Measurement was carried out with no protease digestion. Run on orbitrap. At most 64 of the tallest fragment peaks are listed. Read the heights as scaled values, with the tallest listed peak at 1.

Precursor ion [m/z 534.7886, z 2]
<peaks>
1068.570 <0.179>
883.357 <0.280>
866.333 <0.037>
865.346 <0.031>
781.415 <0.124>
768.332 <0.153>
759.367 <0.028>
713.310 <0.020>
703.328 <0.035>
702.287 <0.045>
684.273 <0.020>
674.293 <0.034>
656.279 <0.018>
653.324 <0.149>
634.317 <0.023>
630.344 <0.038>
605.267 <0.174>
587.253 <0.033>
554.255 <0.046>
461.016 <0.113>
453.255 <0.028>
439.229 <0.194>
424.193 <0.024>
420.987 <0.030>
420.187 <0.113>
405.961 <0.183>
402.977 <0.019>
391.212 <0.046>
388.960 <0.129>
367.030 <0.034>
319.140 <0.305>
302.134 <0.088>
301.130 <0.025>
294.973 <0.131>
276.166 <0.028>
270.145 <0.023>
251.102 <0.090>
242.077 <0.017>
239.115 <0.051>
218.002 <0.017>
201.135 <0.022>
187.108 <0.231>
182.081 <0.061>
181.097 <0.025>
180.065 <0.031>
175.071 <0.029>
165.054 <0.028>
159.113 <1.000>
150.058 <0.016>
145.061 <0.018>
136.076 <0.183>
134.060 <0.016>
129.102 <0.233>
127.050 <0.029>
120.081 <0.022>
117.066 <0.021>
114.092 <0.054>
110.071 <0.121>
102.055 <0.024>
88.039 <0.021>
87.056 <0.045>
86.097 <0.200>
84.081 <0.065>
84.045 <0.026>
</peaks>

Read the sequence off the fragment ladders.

The precursor's neutral mass is 1067.563 Da, given m/z 534.7886 and charge 2+.

y series, read from the C-terminus, beginning at water plus a proton (19.018):
y1 182.081: +163.063 = Y
y3 439.229: +257.148 = perhaps E + K, or R + T (order unknown)
y4 554.255: +115.026 = D
y5 653.324: +99.069 = V
y6 781.415: +128.091 = K
From the last y ion up to MH+: 287.15 = perhaps M + R (order unknown)

In the b series, reading runs from the N-terminus and begins at a proton (1.007):
b2 175.071: +174.064 = perhaps A + C, or S + S (order unknown)
b ion 630.344: +455.273 = an open gap
MH+ minus water minus the last b ion: 420.22 = an open gap

From b 175.071, y 781.415 and the neutral mass: 113.09 = L/I

Result: [174.064]LKVD[257.148]Y, incomplete where a mass is shown. Any L could be I.

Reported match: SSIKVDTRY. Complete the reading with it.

Gap 174.064 -> SS (174.064)
Gap 257.148 -> TR (257.149)
Its calculated mass is 1067.561 Da, and the precursor gives 1067.563.

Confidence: high, 99%
Matched peaks: L/I immonium 86.10, y3 439.23, Y immonium 136.08, parent 1068.57, y5 653.32, y6 781.42, K-NH3 immonium 84.08, y1 182.08, y4 554.26, y6²⁺ 391.21, b6 630.34, b2 175.07, b3-H2O 270.15, D immonium 88.04
Probable second peptide in the scan: SVDYGQTHY [z=2] - b2 187.11, b3 302.13, y2 319.14, y3 420.19, y5 605.27, y6 768.33, y7 883.36